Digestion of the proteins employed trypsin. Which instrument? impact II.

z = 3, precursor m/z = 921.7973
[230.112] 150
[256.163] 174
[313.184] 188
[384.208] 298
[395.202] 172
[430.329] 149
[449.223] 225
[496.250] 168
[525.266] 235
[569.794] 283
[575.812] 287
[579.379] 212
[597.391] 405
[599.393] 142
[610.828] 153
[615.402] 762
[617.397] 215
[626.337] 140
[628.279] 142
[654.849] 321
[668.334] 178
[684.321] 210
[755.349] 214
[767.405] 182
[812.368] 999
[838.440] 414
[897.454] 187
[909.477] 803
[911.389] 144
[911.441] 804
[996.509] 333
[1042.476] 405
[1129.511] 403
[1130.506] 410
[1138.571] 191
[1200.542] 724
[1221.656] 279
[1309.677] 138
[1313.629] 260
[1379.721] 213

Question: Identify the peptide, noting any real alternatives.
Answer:
1. SAAPGGGSVAAAVAALGAALASMVGQMTYGR, probability 0.99

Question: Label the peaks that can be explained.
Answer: b3 at 230.112, int. AAL at 256.163, int. VAAA at 313.184, y3 at 395.202, y4 at 496.250, b9 at 684.321, y6 at 755.349, y7 at 812.368, y8 at 911.441, b13 at 996.509, y9 at 1042.476, y10 at 1129.511, y10+i at 1130.506, b15 at 1138.571, y11 at 1200.542, y12 at 1313.629, b18 at 1379.721

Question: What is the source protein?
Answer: Formimidoyltransferase-cyclodeaminase (Ftcd, O88618), residues 351 to 381.

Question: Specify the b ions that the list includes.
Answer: b3, b9, b13, b15 and b18.